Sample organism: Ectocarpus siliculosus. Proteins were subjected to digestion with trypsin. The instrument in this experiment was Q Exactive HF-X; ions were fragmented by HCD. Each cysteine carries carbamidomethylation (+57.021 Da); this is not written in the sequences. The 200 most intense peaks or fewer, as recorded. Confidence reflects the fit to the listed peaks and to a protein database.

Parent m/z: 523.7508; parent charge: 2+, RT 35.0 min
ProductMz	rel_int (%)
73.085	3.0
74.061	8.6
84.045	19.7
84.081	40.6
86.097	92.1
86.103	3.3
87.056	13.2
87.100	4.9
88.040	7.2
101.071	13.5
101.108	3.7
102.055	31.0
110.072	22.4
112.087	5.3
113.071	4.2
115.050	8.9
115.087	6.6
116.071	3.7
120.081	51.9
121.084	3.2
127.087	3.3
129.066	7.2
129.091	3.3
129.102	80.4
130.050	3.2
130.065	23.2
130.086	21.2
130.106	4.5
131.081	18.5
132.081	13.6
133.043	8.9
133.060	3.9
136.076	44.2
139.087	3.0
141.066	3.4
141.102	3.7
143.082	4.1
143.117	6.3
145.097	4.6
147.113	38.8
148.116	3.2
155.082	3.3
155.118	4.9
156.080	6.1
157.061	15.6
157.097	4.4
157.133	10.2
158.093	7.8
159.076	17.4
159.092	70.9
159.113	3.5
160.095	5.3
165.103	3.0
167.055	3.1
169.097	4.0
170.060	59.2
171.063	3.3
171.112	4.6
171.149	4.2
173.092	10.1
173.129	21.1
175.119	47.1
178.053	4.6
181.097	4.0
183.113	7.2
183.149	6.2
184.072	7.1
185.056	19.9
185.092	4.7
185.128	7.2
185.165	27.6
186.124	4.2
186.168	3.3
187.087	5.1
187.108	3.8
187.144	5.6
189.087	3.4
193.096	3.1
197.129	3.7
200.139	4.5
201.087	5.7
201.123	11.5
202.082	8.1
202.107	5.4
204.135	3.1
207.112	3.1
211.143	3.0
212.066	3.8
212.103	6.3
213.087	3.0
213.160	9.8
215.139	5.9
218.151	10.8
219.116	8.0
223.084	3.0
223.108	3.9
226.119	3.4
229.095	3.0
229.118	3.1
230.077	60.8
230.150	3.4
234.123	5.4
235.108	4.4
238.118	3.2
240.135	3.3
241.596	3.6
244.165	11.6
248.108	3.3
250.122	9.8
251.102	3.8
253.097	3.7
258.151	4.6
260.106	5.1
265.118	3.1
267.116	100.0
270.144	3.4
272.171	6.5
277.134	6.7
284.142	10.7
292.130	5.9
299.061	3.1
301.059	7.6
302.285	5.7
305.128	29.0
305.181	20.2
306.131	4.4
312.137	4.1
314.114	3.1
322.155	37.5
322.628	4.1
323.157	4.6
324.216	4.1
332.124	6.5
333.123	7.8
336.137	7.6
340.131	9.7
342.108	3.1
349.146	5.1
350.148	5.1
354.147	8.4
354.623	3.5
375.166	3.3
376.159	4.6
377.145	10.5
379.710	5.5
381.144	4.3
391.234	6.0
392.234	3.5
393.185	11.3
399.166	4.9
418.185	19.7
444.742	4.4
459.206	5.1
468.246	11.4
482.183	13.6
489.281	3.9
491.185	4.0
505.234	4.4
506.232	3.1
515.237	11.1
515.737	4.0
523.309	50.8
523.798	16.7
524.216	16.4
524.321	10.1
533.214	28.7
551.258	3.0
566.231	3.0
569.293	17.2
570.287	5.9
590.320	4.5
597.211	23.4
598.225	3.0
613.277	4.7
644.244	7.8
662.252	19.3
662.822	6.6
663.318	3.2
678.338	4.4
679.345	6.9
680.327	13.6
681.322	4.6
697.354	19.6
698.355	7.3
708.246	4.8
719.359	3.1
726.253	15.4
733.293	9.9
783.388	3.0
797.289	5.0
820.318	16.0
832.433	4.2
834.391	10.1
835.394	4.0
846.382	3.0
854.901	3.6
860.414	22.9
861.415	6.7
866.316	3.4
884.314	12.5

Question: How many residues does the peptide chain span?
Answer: 8 amino acid residues.

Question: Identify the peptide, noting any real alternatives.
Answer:
#1 WYQTYSAK (firm, 99%)

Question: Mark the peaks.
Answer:
- y(1), 147.113
- y(2), 218.151
- y(3), 305.181
- y(4), 468.246
- y(5), 569.293
- y(6), 697.354
- y(7), 860.414
- b(2), 350.148
- y(1)-H2O, 129.102
- y(1)-NH3, 130.086
- y(2)-H2O, 200.139
- y(2)-NH3, 201.123
- y(6)-H2O, 679.345
- y(6)-NH3, 680.327
- a(2), 322.155
- precursor-NH3++, 515.237
- immonium T, 74.061
- immonium Q-NH3, 84.045
- immonium K-NH3, 84.081
- immonium Q, 101.071
- immonium K, 101.108
- immonium Y, 136.076
- immonium W, 159.092
- y(1) M+1, 148.116
- immonium W M+1, 160.095
- a(2) M+1, 323.157
- precursor-NH3++ M+1, 515.737
- y(6) M+1, 698.355
- y(7) M+1, 861.415

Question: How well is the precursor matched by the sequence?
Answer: Calc. m/z 523.7507, error +0.1 ppm.